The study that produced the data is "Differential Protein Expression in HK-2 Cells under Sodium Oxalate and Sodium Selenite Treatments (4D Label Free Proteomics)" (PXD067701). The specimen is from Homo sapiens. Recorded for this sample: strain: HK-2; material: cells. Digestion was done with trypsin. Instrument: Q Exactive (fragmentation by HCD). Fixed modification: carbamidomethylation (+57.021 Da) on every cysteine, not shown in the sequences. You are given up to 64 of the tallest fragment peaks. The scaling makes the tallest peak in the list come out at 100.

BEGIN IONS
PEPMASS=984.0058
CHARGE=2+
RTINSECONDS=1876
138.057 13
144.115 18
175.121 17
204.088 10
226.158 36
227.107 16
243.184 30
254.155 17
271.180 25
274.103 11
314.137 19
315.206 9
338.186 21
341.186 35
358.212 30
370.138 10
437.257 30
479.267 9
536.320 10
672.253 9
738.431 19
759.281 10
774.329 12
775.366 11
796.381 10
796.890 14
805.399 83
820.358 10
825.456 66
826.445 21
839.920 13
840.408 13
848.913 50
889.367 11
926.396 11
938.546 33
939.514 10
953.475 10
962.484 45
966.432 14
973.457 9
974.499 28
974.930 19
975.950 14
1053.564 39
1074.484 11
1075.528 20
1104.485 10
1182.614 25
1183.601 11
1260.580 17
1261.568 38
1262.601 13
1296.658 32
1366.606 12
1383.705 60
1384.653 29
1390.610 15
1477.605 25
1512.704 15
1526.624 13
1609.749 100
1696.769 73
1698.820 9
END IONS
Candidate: K(carb)VSPESNEDISTTVVYR - strong, 90%
Calculated monoisotopic mass: 1965.9643 Da | Precursor error: +16.6 ppm | Bond coverage: 13 of 16 | Protein match: Isoform 3 of Glutaminase kidney isoform, mitochondrial (GLS, O94925-3) | Position in protein: 574-590 | Organism: Homo sapiens | Residues the ladder does not order: K1-V2, P4-E5
Peak assignments: 805.399 (y14^2); 825.456 (y7); 1383.705 (y12); 848.913 (y15^2); 1053.564 (y9); 341.186 (b3-17); 938.546 (y8); 1296.658 (y11); 358.212 (b3); 243.184 (a2); 437.257 (y3); 1182.614 (y10); 271.180 (b2); 338.186 (y2); 314.137 (internal-SPE); 738.431 (y6); 144.115 (a1); 175.121 (y1); 254.155 (b2-17); 227.107 (internal-PE); 796.890 (y14-17^2); 840.408 (y15-17^2); 839.920 (y15-18^2); 536.320 (y4); 672.253 (internal-PESNED)